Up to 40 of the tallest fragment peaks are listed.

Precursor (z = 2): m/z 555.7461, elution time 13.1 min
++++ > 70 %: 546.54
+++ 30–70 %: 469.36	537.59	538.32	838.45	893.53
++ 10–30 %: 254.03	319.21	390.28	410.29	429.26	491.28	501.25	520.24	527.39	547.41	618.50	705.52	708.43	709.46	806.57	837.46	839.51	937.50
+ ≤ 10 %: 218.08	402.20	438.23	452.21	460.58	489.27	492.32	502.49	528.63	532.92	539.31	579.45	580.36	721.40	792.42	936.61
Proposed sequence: GC(cam)STSEVAGSR
Match confidence: 0.99
Competing matches: none close
Modifications: carbamidomethylation on C2
Monoisotopic mass: 1109.4771 Da
Error: +0.5 ppm
Protein match: UPF0340 protein YwlG (ywlG, P39157)
Position in protein: 30-40
Organism: Bacillus subtilis
Neutral mass: 1109.478 Da
Cleavage: one end was not made by the enzyme
Fragment matches:
546.54  precursor-H2O^2+
893.53  y9
806.57  y8
319.21  y3
705.52  y7
390.28  y4
618.50  y6
527.39  y10^2+
489.27  y5
792.42  b8
721.40  b7
218.08  b2
936.61  b10

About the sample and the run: The sample was prepared from Bacillus subtilis subsp. subtilis str. 168. It compares small protein enrichment on small-pore solid phase material, alternative proteases to trypsin (Lys-C, Arg-C, chymotrypsin) and a proteogenomic search database, and applies the protocol to cells grown under 14 conditions. Conditions of this sample: strain: 168 trp+; material: cells; extract: trypsin digest; method: LTQ Orbitrap Elite, CID. Digestion protease: trypsin. Ion dissociation was performed by CID. The fragment scans are low resolution (about ±0.5 m/z).